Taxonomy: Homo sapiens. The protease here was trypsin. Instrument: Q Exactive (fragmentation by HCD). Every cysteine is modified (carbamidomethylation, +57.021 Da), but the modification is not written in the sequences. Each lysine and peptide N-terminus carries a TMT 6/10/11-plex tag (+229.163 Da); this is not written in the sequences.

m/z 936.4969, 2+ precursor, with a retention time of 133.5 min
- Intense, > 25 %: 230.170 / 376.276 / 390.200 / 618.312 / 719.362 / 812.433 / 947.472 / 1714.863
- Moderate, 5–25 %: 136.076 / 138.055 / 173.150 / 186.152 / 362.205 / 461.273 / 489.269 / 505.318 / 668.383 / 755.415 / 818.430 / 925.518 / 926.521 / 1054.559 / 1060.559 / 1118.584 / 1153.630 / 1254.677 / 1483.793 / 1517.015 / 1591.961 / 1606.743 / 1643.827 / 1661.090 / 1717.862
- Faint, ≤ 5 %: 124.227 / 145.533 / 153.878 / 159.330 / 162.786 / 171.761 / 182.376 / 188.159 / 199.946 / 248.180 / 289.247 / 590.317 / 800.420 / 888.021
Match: CVETVELGSYEK
How sure: firm
Mods: only the fixed ones; Formula: C76[13C]8H136N16[15N]2O27S; Calculated mass: 1870.9752 Da; Error: +2.2 ppm; Matched intensity: 79%; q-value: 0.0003; Precursor neutral mass: 1870.979 Da
Fragment annotation:
tag ion: 230.17
b_1: 390.20
b_3: 618.31
b_6: 947.47
y_1: 376.28
y_5: 812.43
b_4: 719.36
a_1: 362.21
b_5: 818.43
y_6 iso1: 926.52
a_2: 461.27
y_3: 668.38
y_6: 925.52
b_2: 489.27
b_7: 1060.56
y_8: 1153.63
y_7: 1054.56
immonium Y: 136.08
y_2: 505.32
y_4: 755.42
y_9: 1254.68
b_5-18: 800.42
a_3: 590.32